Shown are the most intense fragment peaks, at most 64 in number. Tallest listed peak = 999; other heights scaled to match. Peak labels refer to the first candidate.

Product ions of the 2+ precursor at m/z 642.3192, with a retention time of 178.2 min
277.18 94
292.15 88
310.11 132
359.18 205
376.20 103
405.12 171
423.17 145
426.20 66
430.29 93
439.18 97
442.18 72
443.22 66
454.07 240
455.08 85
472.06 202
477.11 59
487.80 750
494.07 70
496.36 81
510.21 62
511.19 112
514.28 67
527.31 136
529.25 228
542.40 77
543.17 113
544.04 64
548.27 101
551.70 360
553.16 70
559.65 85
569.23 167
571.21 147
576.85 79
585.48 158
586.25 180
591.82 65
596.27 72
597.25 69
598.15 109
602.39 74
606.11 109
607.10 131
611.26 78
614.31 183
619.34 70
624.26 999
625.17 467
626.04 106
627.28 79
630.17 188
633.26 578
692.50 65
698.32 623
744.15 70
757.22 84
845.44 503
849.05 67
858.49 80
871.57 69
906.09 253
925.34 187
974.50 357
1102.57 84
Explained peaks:
310.11 y2 +QY
439.18 y3 +E
586.25 y4 +F
925.34 y7 +PLE
359.18 b1 +[TMT6plex]-E
698.32 b4 +PLE
845.44 b5 +F
974.50 b6 +E
1102.57 b7 +Q
292.15 y2-H2O
569.23 b3 or y4-NH3
633.26 precursor-H2O 2+
Matches:
1. [TMT6plex]-EPLEFEQY (0.99)
Molecular formula: C57[13C]4H87N10[15N]O19 | Calculated monoisotopic mass: 1282.6284 Da | Mass error: -3.6 ppm | Explained intensity: 30% | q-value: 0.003 | Species: Rattus norvegicus | Neutral mass: 1282.624 Da

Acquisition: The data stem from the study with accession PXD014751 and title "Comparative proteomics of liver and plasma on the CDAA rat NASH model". This one is from Rattus norvegicus. Sample conditions: strain: Han Wistar (RjHan:WI); time: 12 weeks on diet; diet: CDAA and CSAA animals mixed in one TMT plex. enzyme=trypsin. Instrument: Orbitrap Fusion Lumos (fragmentation by CID). The fragment scans are low resolution (about ±0.5 m/z).